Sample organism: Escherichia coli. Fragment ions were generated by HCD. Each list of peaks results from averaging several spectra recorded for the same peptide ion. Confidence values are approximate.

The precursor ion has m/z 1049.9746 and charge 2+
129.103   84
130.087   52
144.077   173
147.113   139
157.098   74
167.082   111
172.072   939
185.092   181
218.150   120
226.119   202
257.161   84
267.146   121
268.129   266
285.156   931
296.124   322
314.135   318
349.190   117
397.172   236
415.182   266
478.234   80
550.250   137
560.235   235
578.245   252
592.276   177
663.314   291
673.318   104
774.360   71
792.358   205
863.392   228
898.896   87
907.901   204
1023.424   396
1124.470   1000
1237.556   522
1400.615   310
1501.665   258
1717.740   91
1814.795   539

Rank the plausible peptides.
NGLPSETYITC[Carbamidomethyl]AEANEMAK
Confidence: 0.99
Close rivals: none

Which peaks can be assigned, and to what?
129.10 [y1-H2O], 130.09 [y1-NH3], 144.08 [a2], 147.11 [y1], 157.10 [internal-PS-CO], 167.08 [internal-PS-H2O], 172.07 [b2], 185.09 [internal-PS], 218.15 [y2], 257.16 [a3], 267.15 [b3-H2O], 268.13 [b3-NH3], 285.16 [b3], 296.12 [internal-PSE-H2O], 314.14 [internal-PSE], 349.19 [y3], 415.18 [internal-PSET], 478.23 [y4], 578.25 [internal-PSETY], 592.28 [y5], 663.31 [y6], 792.36 [y7], 863.39 [y8], 898.90 [y16-H2O++], 907.90 [y16++], 1023.42 [y9], 1124.47 [y10], 1237.56 [y11], 1400.62 [y12], 1501.67 [y13], 1717.74 [y15], 1814.80 [y16]